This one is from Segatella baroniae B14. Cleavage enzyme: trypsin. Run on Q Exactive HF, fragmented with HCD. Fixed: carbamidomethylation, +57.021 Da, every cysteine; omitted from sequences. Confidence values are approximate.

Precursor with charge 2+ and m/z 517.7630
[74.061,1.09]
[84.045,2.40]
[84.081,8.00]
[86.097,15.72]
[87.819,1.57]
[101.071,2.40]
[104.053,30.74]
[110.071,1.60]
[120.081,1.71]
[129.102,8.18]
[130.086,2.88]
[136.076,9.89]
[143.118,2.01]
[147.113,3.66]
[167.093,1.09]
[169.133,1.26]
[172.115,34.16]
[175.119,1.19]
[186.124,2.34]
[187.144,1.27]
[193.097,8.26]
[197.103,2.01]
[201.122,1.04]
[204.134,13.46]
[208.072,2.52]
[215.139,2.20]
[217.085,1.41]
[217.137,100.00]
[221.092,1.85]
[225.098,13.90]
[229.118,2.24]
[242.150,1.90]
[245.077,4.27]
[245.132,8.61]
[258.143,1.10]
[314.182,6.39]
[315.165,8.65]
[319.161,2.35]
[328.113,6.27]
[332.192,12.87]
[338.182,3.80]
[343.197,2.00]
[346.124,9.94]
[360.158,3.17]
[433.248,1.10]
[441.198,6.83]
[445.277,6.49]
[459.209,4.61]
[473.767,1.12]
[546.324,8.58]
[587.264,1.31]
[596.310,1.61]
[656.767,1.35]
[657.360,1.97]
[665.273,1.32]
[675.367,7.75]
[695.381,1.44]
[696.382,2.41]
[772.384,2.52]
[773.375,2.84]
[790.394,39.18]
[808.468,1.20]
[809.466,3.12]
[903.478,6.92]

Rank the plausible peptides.
MIDETLQGK 99%

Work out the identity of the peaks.
- 74.061: immonium T
- 84.045: immonium E-H2O
- 84.081: immonium K-NH3
- 86.097: immonium L/I
- 101.071: immonium Q
- 104.053: immonium M
- 129.102: y(1)-H2O
- 130.086: y(1)-NH3
- 147.113: y(1)
- 186.124: y(2)-H2O
- 187.144: int(TL-CO)
- 201.122: int(ID-CO)
- 204.134: y(2)
- 215.139: int(TL)
- 217.137: a(2)
- 229.118: int(ID)
- 242.150: int(LQ)
- 245.077: int(DE)
- 245.132: b(2)
- 314.182: y(3)-H2O
- 315.165: y(3)-NH3
- 328.113: int(DET-H2O)
- 332.192: y(3)
- 343.197: int(TLQ)
- 346.124: int(DET)
- 360.158: b(3)
- 445.277: y(4)
- 459.209: int(IDET)
- 546.324: y(5)
- 657.360: y(6)-H2O
- 675.367: y(6)
- 772.384: y(7)-H2O
- 790.394: y(7)
- 903.478: y(8)

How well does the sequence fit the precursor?
Theoretical m/z = 517.7630, thus error = 0.0 ppm.

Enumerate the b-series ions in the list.
b2 and b3.

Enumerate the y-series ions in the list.
y1, y2, y3, y4, y5, y6, y7 and y8.